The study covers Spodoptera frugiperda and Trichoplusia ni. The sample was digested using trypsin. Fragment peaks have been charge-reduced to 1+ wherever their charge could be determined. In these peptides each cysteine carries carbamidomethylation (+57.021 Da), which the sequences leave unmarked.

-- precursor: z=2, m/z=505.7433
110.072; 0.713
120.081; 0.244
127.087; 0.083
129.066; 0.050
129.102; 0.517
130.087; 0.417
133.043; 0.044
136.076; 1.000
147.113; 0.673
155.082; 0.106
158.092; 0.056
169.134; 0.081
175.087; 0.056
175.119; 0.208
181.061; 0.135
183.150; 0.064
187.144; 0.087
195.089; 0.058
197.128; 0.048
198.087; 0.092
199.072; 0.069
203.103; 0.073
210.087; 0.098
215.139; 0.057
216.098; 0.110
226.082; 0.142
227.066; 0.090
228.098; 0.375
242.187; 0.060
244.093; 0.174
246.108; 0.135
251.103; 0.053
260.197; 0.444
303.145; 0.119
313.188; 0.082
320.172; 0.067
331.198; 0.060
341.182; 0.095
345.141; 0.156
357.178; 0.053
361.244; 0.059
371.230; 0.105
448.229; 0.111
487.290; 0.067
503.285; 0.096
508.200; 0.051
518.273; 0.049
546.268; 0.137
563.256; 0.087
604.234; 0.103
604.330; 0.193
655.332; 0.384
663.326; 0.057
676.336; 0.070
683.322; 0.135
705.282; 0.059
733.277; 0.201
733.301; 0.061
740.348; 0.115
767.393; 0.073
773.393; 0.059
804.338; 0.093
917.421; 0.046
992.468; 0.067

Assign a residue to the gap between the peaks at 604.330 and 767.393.
The step is 163.063; tyrosine (Y) has residue mass 163.063 and matches it.

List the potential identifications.
- QDYTNEIK | 0.99

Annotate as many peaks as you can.
| m/z | ion |
|---|---|
| 136.076 | Y immonium |
| 147.113 | y1 |
| 129.102 | y1-H2O |
| 260.197 | y2 |
| 130.087 | y1-NH3 |
| 733.277 | b6-H2O |
| 604.330 | y5 |
| 244.093 | b2 |
| 345.141 | internal TNE |
| 226.082 | b2-H2O |
| 216.098 | a2 |
| 371.230 | y3-H2O |
| 604.234 | b5-H2O |
| 503.285 | y4 |
| 227.066 | b2-NH3 |
| 767.393 | y6 |
| 242.187 | y2-H2O |
| 357.178 | internal NEI |
| 508.200 | b4 |

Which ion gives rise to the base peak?
The peak at m/z 136.076 is assigned to Y immonium, which represents the immonium ion of tyrosine.